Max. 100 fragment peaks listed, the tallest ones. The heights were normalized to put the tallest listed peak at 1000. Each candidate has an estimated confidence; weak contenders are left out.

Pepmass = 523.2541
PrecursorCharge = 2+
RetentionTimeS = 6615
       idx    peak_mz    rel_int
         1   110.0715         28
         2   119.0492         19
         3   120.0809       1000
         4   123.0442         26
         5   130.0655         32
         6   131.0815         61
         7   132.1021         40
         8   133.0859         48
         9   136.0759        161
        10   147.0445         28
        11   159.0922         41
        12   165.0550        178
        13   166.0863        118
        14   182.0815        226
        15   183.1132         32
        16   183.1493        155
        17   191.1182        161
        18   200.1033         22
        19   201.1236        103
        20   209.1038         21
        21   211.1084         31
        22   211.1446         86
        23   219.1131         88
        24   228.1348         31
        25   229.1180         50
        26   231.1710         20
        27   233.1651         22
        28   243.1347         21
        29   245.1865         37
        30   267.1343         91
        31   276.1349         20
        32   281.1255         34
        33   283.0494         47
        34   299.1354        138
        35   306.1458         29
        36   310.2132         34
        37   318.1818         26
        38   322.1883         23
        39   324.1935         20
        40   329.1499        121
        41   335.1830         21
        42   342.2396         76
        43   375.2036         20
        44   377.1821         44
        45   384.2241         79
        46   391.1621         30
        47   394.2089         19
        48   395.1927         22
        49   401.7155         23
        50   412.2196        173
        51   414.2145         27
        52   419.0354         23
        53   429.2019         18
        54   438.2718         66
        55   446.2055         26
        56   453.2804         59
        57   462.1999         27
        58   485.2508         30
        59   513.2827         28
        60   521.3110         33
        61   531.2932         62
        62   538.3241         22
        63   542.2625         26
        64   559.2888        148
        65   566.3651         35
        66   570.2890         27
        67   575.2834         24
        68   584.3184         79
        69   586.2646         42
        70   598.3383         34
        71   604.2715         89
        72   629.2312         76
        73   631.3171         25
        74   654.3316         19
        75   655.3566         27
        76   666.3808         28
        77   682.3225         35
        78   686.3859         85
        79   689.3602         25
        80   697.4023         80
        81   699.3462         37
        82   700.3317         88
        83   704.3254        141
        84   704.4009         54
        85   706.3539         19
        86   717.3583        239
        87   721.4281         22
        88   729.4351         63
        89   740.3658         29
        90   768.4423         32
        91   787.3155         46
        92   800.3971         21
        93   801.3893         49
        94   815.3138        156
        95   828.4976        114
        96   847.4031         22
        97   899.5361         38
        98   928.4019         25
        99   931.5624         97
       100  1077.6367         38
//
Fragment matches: 182.0815 (y1), 329.1499 (y2), 740.3658 (y6), 306.1458 (b3), 604.2715 (b6), 717.3583 (b7), 586.2646 (b6-H2O), 699.3462 (b7-H2O), 700.3317 (b7-NH3), 847.4031 (b8-NH3), 131.0815 (a2), 689.3602 (a7), 281.1255 (int. PSN-H2O), 299.1354 (int. PSN), 375.2036 (int. NIF), 412.2196 (int. PSNI), 446.2055 (int. FPSN), 559.2888 (int. PSNIF), 120.0809 (Imm-F), 136.0759 (Imm-Y)
Suggested sequence: SAFPSNIFY (95%)
Chemical formula: C51H68N10O14; Calculated monoisotopic mass: 1044.4916 Da; Precursor mass error: +1.9 ppm; Explained intensity: 41%; Backbone bonds with an ion: 4 of 8; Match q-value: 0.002; Source protein: Regulator of nonsense transcripts 1 (UPF1, Q92900); Residues the ladder does not order: S1-F3, P4-N6
Likely interfering peptide: FAVYIHALL/2 at m/z 523.80, with 132.1021 (y1), 219.1131 (b2), 245.1865 (y2), 318.1818 (b3), 453.2804 (y4), 566.3651 (y5), 729.4351 (y6), 828.4976 (y7), 899.5361 (y8)

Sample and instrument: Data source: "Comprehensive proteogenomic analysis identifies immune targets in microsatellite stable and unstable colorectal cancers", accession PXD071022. The sample analysed here came from Homo sapiens. Conditions of this sample: material: primary tumor tissue (colon); clinical group: colorectal adenocarcinoma; extract: HLA class I peptides (W6/32 immunoprecipitation). Which protease was used? None; the peptides were measured undigested. Data were collected on Orbitrap Ascend.